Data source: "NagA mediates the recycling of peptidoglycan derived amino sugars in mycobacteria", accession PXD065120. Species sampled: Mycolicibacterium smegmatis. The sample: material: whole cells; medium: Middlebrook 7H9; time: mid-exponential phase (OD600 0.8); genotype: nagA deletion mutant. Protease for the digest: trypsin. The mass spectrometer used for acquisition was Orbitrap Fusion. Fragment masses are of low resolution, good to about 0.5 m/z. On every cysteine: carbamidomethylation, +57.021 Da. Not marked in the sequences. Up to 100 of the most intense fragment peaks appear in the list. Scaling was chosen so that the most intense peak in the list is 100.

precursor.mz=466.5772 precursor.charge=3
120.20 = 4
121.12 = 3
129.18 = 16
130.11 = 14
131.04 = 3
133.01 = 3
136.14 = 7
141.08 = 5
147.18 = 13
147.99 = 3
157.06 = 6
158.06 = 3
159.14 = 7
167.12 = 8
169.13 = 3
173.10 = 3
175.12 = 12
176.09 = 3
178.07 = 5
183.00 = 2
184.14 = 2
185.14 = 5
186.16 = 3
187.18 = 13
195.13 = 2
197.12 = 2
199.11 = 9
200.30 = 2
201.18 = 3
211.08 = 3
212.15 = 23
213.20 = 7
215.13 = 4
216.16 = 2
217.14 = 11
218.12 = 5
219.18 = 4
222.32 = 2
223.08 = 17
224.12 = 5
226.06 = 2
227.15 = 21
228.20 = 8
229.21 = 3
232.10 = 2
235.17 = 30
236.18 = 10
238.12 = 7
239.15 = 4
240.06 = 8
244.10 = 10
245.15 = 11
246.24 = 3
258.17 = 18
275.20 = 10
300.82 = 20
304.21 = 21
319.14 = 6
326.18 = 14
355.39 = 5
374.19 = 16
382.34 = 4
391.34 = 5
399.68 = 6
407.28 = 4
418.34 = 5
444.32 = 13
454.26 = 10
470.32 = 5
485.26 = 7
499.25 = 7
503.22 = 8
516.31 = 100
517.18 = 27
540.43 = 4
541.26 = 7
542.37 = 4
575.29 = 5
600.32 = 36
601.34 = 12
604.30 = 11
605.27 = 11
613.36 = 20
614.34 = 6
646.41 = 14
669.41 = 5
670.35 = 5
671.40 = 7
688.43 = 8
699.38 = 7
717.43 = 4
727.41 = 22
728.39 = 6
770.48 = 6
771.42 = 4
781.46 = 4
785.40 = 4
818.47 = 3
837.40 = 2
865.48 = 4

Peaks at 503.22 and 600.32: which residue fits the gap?
A residue mass of 97.05, that of proline (P), matches the observed gap of 97.10.

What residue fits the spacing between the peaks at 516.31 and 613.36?
The interval measures 97.05 and matches proline (P), residue mass 97.05.

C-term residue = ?
Lysine, i.e. K.

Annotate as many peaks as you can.
147.18 [y1 +K], 275.20 [y2 +Q], 374.19 [y3 +V], 503.22 [y4 +E], 600.32 [y5 +P], 300.82 [y5^2+], 671.40 [y6 +A], 785.40 [y7 +N], 304.21 [b2 +RF], 516.31 [b4 +PD], 613.36 [b5 +P], 727.41 [b6 +N], 258.17 [y2-17], 129.18 [a1 or y1-18], 120.20 [Imm-F], 517.18 [b4 isotope], 601.34 [y5 isotope], 614.34 [b5 isotope], 728.39 [b6 isotope]

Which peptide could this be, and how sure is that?
RFPDPNAPEVQK 99%

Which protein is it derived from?
Propionyl-CoA carboxylase beta chain (MSMEG_6391, A0R616), residues 443 to 454.

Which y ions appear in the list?
y1, y2, y3, y4, y5, y6 and y7.